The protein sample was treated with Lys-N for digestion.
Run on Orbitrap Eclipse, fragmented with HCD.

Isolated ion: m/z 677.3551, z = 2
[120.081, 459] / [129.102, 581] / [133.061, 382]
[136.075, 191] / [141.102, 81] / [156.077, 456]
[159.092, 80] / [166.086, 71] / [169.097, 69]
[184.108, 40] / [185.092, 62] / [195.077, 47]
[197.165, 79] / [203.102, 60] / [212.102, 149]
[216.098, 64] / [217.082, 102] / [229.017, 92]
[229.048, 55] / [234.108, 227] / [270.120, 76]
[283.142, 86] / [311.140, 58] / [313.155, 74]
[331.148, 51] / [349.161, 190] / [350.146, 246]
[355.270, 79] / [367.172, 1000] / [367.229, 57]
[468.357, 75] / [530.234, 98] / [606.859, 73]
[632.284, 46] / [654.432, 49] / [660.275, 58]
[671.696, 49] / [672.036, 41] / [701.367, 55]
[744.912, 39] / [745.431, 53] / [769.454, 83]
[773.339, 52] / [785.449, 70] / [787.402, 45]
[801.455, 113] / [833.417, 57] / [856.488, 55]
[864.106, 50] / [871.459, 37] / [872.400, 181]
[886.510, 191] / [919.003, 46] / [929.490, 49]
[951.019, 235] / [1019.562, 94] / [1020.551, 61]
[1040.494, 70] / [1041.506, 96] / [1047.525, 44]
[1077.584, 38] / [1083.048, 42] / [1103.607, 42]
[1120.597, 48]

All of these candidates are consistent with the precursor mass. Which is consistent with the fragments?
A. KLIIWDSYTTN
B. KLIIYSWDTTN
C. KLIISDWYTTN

Candidate A, KLIIWDSYTTN. Totals of matched b and y ions: 9 for A, 6 for B and 7 for C.

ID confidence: high, 99%
Assignments:
* 133.061 = y1 +N
* 234.108 = y2 +T
* 355.270 = b3 +KLI
* 468.357 = b4 +I
* 654.432 = b5 +W
* 769.454 = b6 +D
* 856.488 = b7 +S
* 1019.562 = b8 +Y
* 1120.597 = b9 +T
* 216.098 = y2-H2O
* 217.082 = y2-NH3
* 136.075 = imm(Y)
* 159.092 = imm(W)